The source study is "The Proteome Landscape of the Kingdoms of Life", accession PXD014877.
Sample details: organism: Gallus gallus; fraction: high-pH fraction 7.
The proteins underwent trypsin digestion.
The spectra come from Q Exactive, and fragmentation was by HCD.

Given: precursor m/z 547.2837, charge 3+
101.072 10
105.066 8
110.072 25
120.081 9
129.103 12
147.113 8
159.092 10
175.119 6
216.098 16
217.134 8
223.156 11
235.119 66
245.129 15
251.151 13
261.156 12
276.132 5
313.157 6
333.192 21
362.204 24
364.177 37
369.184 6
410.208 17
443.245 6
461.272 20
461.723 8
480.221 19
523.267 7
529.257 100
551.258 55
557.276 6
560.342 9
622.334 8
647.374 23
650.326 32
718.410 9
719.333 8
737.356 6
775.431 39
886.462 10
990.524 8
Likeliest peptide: HINDAVSQGASVVTGGK
Conf.: firm
Alternative assignments: n/a
Modifications: none; Elemental formula: C68H114N22O25; Monoisotopic mass: 1638.8325 Da; Backbone bonds with an ion: 13 of 16; Protein: Succinate-semialdehyde dehydrogenase (ALDH5A1, A0A1D5PFY7); Protein positions: 408-424; Stretches of unproven order: H1-I2, N3-D4
Matched peaks:
101.072 10 imm(Q)
105.066 8 unassigned
110.072 25 imm(H)
120.081 9 unassigned
129.103 12 y1-H2O+
147.113 8 y1+
159.092 10 unassigned
175.119 6 unassigned
216.098 16 int. SQ
217.134 8 unassigned
223.156 11 a2+
235.119 66 unassigned
245.129 15 unassigned
251.151 13 b2+
261.156 12 y3+
276.132 5 b5++
313.157 6 unassigned
333.192 21 unassigned
362.204 24 y4+
364.177 37 unassigned
369.184 6 b7++
410.208 17 unassigned
443.245 6 y10-H2O++
461.272 20 y5+
461.723 8 b9++
480.221 19 b4+
523.267 7 a5+
529.257 100 unassigned
551.258 55 b5+
557.276 6 unassigned
560.342 9 y6+
622.334 8 a6+
647.374 23 y7+
650.326 32 b6+
718.410 9 y8+
719.333 8 unassigned
737.356 6 b7+
775.431 39 y9+
886.462 10 y10-NH3+
990.524 8 y11+